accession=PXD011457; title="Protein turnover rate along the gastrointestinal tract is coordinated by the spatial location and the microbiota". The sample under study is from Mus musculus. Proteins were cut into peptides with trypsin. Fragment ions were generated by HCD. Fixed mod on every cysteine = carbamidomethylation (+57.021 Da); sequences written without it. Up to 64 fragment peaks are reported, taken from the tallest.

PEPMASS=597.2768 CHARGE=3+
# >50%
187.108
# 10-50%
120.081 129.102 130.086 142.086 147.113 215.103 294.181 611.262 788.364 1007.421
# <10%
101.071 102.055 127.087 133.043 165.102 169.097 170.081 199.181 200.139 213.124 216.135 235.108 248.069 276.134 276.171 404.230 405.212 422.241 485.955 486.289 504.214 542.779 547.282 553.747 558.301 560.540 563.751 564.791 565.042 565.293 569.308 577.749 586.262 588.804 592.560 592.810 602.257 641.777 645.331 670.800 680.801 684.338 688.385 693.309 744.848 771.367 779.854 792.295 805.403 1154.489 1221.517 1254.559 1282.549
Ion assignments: 147.113 (y1); 294.181 (y2); 422.241 (y3); 569.308 (y4); 684.338 (y5); 771.367 (y6); 680.801 (y11^2); 744.848 (y12^2); 788.364 (y13^2); 215.103 (b2); 553.747 (b10^2); 1221.517 (b11); 611.262 (b11^2); 129.102 (y1-H2O); 130.086 (y1-NH3); 276.171 (y2-H2O); 404.230 (y3-H2O); 405.212 (y3-NH3); 779.854 (y13-NH3^2); 602.257 (b11-H2O^2); 187.108 (a2); 216.135 (int SK); 248.069 (int SC); 276.134 (int FQ); 101.071 (imm Q); 102.055 (imm E); 120.081 (imm F); 133.043 (imm C(cam))
Call: DVSKREGSCSDFQFK
Confidence: very high
PTMs: only the fixed ones
Chemical formula: C75H116N22O27S
Error: -0.9 ppm
Intensity explained: 72%
Cleavages seen: 9 of 14
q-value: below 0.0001
Observed mass: 1788.809 Da